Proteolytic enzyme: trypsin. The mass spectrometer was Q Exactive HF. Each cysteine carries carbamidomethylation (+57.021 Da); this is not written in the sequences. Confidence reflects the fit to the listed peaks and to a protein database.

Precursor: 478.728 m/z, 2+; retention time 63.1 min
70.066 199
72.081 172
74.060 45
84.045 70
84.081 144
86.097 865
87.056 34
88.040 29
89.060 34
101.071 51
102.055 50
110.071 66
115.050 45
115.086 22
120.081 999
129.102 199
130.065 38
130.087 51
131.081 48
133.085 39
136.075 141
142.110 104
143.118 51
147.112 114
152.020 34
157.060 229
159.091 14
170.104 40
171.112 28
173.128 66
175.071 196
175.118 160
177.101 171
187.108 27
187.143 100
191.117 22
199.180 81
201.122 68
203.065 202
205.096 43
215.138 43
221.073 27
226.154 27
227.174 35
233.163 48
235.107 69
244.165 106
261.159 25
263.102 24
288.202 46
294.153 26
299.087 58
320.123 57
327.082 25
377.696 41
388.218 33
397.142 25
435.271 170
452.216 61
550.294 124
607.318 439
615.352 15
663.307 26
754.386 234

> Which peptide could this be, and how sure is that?
SDFGDFIR - 0.99

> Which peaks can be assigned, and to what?
175.118 = y1, 288.202 = y2, 435.271 = y3, 550.294 = y4, 607.318 = y5, 754.386 = y6, 377.696 = y6++, 203.065 = b2, 175.071 = a2, 177.101 = internal FG-CO, 205.096 = internal FG, 233.163 = internal FI-CO, 235.107 = internal DF-CO, 261.159 = internal FI, 263.102 = internal DF, 320.123 = internal DFG, 86.097 = imm(L/I), 88.040 = imm(D), 120.081 = imm(F)